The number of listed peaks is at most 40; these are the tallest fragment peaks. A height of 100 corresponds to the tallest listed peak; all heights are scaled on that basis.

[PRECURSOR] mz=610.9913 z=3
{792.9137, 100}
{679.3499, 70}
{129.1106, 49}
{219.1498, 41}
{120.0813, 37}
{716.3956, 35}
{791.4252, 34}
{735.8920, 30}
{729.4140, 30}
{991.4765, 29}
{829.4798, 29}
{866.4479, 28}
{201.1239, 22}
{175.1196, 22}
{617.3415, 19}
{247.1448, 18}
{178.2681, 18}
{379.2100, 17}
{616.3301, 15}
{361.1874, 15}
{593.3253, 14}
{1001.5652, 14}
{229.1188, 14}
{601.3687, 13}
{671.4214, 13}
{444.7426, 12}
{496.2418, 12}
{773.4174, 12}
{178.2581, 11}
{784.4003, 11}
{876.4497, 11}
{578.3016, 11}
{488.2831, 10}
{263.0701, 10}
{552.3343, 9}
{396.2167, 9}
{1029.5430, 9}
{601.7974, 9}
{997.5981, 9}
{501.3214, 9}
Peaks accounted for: 120.0813 -> F immonium, 175.1196 -> y1, 201.1239 -> int IS, 219.1498 -> a2, 229.1188 -> int DI, 247.1448 -> b2, 361.1874 -> b3, 593.3253 -> y10++, 617.3415 -> y5, 679.3499 -> y12++, 735.8920 -> y13++, 792.9137 -> y14++, 866.4479 -> y15++, 1029.5430 -> y9
Suggested sequence: VFNIGDRPISDIMTPR, probability 99%
Precursor error: +3.4 ppm
Intensity explained: 50%
Bond coverage: 8 of 15
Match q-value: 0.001
Protein: Probable hemolysin protein (RHE_CH02715, Q2K6Q0)
Precursor neutral mass: 1829.952 Da

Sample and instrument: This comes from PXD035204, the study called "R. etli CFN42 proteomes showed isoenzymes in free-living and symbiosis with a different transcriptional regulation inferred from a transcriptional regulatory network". Species sampled: Rhizobium etli CFN 42. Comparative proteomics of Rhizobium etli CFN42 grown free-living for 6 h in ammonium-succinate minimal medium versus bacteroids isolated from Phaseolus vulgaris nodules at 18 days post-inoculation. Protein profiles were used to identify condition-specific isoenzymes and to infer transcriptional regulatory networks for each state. Experimental condition: strain: CFN42; material: free-living cells; setting: free-living culture; time: 6 h growth; medium: minimal medium with ammonium chloride and succinate. The digest was prepared with trypsin. MS instrument: LTQ | fragmentation: HCD.